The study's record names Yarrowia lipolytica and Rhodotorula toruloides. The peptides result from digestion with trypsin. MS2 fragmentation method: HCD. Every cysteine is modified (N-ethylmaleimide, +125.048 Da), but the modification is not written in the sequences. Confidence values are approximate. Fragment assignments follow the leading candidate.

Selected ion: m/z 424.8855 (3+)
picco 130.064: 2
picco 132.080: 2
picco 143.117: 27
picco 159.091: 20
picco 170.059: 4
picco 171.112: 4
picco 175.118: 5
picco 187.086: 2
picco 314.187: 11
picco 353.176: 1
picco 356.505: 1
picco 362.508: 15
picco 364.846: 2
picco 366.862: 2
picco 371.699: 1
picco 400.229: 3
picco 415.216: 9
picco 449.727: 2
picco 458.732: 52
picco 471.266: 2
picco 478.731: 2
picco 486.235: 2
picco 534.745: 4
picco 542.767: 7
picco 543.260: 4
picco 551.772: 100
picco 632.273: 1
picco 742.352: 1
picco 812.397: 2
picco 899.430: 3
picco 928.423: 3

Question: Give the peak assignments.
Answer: 175.12 y1, 400.23 y3, 471.27 y4, 314.19 y5^2, 371.70 y6^2, 415.22 y7^2, 458.73 y8^2, 551.77 y9^2, 171.11 b2, 812.40 y7-NH3, 899.43 y8-NH3, 449.73 y8-H2O^2, 542.77 y9-H2O^2, 543.26 y9-NH3^2, 143.12 a2, 159.09 immonium W

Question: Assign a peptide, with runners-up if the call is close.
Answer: GLWSSDRAPQR
Estimated probability: 0.99
Lower-ranked matches: none in contention

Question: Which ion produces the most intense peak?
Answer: You are looking at y9^2 at m/z 551.772, which corresponds to the last 9 residues (WSSDRAPQR), charge 2+.